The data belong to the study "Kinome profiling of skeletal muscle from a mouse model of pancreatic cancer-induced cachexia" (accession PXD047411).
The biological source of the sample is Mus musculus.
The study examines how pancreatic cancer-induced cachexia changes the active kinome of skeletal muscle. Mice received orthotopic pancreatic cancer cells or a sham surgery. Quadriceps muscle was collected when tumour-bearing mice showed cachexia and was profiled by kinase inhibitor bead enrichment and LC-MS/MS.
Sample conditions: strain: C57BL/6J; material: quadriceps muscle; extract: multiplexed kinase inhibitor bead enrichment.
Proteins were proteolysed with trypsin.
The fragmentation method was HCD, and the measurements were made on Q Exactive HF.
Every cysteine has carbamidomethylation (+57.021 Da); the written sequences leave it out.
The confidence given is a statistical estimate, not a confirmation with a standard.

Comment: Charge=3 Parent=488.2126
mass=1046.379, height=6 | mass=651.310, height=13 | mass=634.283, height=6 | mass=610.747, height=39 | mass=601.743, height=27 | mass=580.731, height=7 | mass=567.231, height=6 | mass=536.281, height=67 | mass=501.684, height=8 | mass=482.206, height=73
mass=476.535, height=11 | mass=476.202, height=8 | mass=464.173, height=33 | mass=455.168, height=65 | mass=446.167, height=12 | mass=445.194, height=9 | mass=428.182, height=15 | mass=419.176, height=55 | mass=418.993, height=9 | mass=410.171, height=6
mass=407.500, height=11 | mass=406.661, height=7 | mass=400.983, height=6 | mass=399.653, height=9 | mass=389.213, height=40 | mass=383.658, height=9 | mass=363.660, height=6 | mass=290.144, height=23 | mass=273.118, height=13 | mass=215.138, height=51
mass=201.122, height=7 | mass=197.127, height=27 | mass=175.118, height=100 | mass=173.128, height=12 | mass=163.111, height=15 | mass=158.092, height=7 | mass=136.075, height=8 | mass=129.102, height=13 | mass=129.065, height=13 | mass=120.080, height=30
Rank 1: EISLEAMDFVDR with a potassium ion in place of a proton (+37.956 Da); the site is not settled (confidence 0.90)
Organism: Mus musculus
Peaks accounted for: 175.118 = y_1; 290.144 = y_2; 389.213 = y_3; 536.281 = y_4; 651.310 = y_5; 567.231 = y_9(2+); 610.747 = y_10(2+); 407.500 = y_10(3+); 158.092 = y_1-17; 273.118 = y_2-17; 634.283 = y_5-17; 501.684 = y_8-18(2+); 601.743 = y_10-18(2+); 215.138 = a_2; 482.206 = precursor-18(3+); 173.128 = internal-IS-28; 201.122 = internal-IS; 120.080 = imm. F